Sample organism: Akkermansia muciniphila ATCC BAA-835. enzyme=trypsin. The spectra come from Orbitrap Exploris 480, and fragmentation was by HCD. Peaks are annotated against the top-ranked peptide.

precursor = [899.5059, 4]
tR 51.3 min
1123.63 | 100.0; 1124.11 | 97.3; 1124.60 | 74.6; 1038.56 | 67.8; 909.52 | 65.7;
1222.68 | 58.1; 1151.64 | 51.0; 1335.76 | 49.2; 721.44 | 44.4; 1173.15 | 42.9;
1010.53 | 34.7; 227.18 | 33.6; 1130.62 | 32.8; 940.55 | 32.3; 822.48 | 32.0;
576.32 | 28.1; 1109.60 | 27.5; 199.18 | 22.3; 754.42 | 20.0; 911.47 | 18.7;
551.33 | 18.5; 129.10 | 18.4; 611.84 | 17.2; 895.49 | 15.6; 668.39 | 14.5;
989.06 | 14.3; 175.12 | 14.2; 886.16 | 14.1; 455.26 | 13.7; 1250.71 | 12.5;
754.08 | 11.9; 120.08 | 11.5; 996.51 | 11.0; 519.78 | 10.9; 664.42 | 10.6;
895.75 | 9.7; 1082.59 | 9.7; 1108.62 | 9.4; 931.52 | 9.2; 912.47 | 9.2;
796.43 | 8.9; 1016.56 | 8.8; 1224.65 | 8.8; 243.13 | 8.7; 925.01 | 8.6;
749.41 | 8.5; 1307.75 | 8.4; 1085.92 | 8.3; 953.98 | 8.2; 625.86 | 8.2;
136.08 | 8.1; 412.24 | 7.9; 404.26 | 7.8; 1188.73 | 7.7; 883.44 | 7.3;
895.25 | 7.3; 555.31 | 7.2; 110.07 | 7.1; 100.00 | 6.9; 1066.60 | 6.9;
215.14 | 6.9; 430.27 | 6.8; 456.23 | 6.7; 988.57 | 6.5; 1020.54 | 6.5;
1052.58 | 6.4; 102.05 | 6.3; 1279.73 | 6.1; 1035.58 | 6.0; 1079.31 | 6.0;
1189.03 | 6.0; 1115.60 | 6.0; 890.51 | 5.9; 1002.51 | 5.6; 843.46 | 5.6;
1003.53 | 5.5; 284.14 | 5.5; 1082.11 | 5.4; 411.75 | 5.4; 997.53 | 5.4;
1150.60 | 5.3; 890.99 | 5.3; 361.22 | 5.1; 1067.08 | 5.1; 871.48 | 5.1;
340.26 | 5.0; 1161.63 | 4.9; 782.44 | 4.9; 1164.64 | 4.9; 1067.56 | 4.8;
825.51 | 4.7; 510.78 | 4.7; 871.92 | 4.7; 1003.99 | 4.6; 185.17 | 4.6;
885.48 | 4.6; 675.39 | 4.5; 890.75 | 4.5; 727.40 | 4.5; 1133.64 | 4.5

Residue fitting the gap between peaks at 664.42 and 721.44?
The step is 57.02; glycine (G) has residue mass 57.02 and matches it.

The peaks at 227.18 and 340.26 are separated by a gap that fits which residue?
The residue matching the gap of 113.08 is leucine or isoleucine (L/I), residue mass 113.08.

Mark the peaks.
175.12 y1 +R, 404.26 y3 +TK, 551.33 y4 +F, 664.42 y5 +L, 721.44 y6 +G, 361.22 y6 2+, 822.48 y7 +T, 411.75 y7 2+, 909.52 y8 +S, 455.26 y8 2+, 1038.56 y9 +E, 519.78 y9 2+, 1151.64 y10 +L, 576.32 y10 2+, 1250.71 y11 +V, 625.86 y11 2+, 675.39 y12 2+ +V, 782.44 y14 2+ +VD, 925.01 y17 2+ +DLG, 989.06 y18 2+ +K, 1130.62 y20 2+ +PW, 754.08 y20 3+, 1085.92 y29 3+, 227.18 b2 +IL, 340.26 b3 +I, 940.55 b8, 1222.68 b11 +PAN, 611.84 b11 2+, 1335.76 b12 +L, 668.39 b12 2+, 931.52 b16 2+, 1016.56 b18 2+ +LG, 749.41 b20 3+ +VD, 1173.15 b21 2+ +V, 1020.54 y9-H2O, 1133.64 y10-H2O, 1164.64 b21-NH3 2+, 199.18 a2, 895.25 prec-NH3 4+, 215.14 int(IT), 243.13 int(LE), 284.14 int(PW), 102.05 immonium E, 120.08 immonium F, 754.42 y20 3+ M+1, 895.49 prec-NH3 4+ M+1, 895.75 prec-NH3 4+ M+2

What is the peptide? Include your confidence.
ILITVERDPANLPWKDLGVDVVLESTGLFTKR, 0.99

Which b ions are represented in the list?
b2, b3, b8, b11, b12, b16, b18, b20 and b21.